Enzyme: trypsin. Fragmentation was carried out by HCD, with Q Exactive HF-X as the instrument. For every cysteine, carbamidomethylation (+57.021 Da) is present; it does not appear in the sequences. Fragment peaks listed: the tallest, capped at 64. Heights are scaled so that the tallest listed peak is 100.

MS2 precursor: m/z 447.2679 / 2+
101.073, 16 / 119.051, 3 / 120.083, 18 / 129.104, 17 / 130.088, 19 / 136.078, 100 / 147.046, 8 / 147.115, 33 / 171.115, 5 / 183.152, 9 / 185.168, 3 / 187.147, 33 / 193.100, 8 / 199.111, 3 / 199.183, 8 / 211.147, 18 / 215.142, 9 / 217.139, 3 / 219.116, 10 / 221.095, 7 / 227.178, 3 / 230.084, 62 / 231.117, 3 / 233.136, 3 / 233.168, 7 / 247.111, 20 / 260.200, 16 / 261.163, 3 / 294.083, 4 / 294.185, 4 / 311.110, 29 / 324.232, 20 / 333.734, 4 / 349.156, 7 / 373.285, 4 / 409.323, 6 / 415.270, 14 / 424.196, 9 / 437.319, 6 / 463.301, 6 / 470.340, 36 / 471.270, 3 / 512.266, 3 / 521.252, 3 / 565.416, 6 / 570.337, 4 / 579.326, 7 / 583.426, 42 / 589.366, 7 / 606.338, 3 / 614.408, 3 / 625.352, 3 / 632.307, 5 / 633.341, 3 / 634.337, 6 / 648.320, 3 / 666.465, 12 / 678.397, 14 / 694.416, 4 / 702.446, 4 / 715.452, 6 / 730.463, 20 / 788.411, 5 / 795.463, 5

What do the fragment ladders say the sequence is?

In neutral form, the 2+ precursor at m/z 447.2679 has a mass of 892.521 Da.

y ladder, starting at 19.018 for water plus a proton, read from the C-terminus:
y1 147.115: +128.097 = K
y2 260.200: +113.085 = L/I
y3 373.285: +113.085 = L/I
y4 470.340: +97.055 = P
y5 583.426: +113.086 = L/I
y6 730.463: +147.037 = M(+15.99)
Intact peptide (MH+) less the final y ion: 163.07 = Y

The b ions, taken from the N-terminus, build up from a proton (1.007):
b2 311.110: +310.103 = tentatively M(+15.99) + Y, order unknown
b3 424.196: +113.086 = L/I
b4 521.252: +97.056 = P
b5 634.337: +113.085 = L/I
What is left from the last b ion to MH+ less water: 241.18 = tentatively K + L/I, order unknown

It matches YM(ox)LPLIK, which is 892.509 Da by calculation. These steps cannot tell L from I.

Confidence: 0.99
Annotation:
129.104	y1-18
130.088	y1-17
136.078	immonium Y
147.115	y1
183.152	internal-LP-28
199.183	internal-LI-28
211.147	internal-LP
227.178	internal-LI
247.111	b2-64
260.200	y2
311.110	b2
324.232	internal-LPL
373.285	y3
415.270	precursor-64^2
424.196	b3
437.319	internal-LPLI
470.340	y4
471.270	internal-M(ox)LPL
521.252	b4
570.337	b5-64
583.426	y5
606.338	a5
634.337	b5
666.465	y6-64
730.463	y6